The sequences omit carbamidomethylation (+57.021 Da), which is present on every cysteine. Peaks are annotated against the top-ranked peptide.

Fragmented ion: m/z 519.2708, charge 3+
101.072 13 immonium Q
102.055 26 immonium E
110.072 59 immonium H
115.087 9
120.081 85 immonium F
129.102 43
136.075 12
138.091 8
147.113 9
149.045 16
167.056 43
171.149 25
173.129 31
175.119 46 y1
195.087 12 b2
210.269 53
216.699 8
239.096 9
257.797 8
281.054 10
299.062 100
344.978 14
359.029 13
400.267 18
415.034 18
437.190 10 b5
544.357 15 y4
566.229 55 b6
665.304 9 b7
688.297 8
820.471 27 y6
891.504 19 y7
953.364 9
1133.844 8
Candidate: HGGANEVAFEIQKR (99%)
Monoisotopic mass: 1554.7903 Da
Precursor mass error: +0.2 ppm
Matched intensity: 44%
Bonds covered: 7 of 13
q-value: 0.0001
Precursor neutral mass: 1554.791 Da
Residues whose order the peaks leave open: H1-G2, G3-N5, F9-E10, I11-K13

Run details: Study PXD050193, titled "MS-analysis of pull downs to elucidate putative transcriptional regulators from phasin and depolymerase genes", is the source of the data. Sampled organism(s): Cupriavidus necator H16. Sample conditions: strain: Re2058/pCB113 (derived from H16); material: promoter pull-down eluate from crude protein extract; medium: mineral salts medium with canola oil and urea; treatment: promoter DNA pull-down. Protein digestion was performed with trypsin. Acquisition was done on Q Exactive HF. Processing: isotope clusters collapsed and converted to charge 1; other peaks left as measured.